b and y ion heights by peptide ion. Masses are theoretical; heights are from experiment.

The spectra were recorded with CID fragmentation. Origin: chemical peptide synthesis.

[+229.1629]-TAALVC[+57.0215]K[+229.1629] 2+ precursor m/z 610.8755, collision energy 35
```text
331.2179|330 "b1"
374.7331|100 "y4++"
376.2757|410 "y1"
402.2550|410 "b2"
445.7702|90 "y6++"
473.2921|810 "b3"
536.3064|1000 "y2"
586.3762|920 "b4"
635.3748|820 "y3"
685.4446|660 "b5"
748.4589|650 "y4"
819.4960|610 "y5"
845.4752|240 "b6"
890.5331|640 "y6"
```

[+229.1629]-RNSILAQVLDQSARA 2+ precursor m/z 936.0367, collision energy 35
```text
317.1932|10 "y3"
386.2713|60 "b1"
404.2252|20 "y4"
500.3142|10 "b2"
506.8087|30 "b7++"
529.7831|10 "y10++"
532.2838|660 "y5"
556.3429|30 "b8++"
586.3251|20 "y11++"
587.3463|30 "b3"
612.8849|30 "b9++"
647.3107|60 "y6"
670.3984|180 "b10++"
686.3832|20 "y13++"
700.4304|130 "b4"
734.4277|70 "b11++"
743.4046|40 "y14++"
760.3948|90 "y7"
813.5144|170 "b5"
859.4632|100 "y8"
884.5515|40 "b6"
891.5128|860 "b14++"
987.5218|30 "y9"
1012.6101|40 "b7"
1058.5588|60 "y10"
1111.6785|50 "b8"
1171.6429|100 "y11"
1224.7626|40 "b9"
1284.7271|40 "y12"
1339.7896|1000 "b10"
1371.7590|50 "y13"
1467.8481|20 "b11"
1485.8020|100 "y14"
1554.8801|20 "b12"
1625.9172|20 "b13"
```

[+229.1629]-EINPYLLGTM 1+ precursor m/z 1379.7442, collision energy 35
```text
472.2969|60 "b2"
586.3398|270 "b3"
683.3926|70 "b4"
794.4117|50 "y7"
846.4559|360 "b5"
908.4546|20 "y8"
959.5400|850 "b6"
1072.6240|1000 "b7"
1129.6455|260 "b8"
1230.6931|320 "b9"
```